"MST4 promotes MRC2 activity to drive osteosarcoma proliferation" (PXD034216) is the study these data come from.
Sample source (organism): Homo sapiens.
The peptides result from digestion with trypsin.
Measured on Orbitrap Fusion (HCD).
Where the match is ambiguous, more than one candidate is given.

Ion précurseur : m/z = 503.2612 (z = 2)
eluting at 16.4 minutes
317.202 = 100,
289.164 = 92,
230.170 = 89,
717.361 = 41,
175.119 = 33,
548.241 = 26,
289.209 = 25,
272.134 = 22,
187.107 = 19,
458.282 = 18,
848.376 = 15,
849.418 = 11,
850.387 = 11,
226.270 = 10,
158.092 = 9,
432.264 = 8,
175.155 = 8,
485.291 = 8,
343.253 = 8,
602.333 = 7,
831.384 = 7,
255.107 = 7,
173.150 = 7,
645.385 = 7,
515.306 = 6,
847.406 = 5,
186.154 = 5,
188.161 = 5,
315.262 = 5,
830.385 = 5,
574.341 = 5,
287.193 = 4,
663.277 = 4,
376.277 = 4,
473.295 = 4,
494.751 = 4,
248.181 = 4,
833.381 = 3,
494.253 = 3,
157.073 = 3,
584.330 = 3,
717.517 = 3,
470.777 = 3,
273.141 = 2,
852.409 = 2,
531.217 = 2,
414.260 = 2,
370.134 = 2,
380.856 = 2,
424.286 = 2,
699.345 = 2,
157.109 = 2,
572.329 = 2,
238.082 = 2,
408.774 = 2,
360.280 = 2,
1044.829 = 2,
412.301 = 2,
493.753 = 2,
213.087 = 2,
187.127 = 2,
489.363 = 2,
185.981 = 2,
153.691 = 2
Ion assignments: 175.12: y1 +R, 289.16: y2 +N, 548.24: y5 +GSD, 663.28: y6 +D, 343.25: b1 +(+229.16)-L, 458.28: b2 +D, 515.31: b3 +G, 602.33: b4 +S, 717.36: b5 +D, 157.11: y1-H2O, 158.09: y1-NH3, 272.13: y2-NH3, 531.22: y5-NH3, 584.33: b4-H2O, 699.35: b5-H2O, 315.26: a1, 574.34: a4, 494.25: precursor-H2O++, 494.75: precursor-NH3++, 230.17: intact tag
Matches:
1. (+229.16)-LDGSDNR, probability 0.98
Mods: a TMT 6/10/11-plex tag on the N-terminus
Molecular formula: C37[13C]4H69N12[15N]O16
Intensity explained: 54%
Protein: Sex comb on midleg-like protein 2 (SCML2, Q9UQR0)
Precursor neutral mass: 1004.508 Da
Order not shown by the fragments: none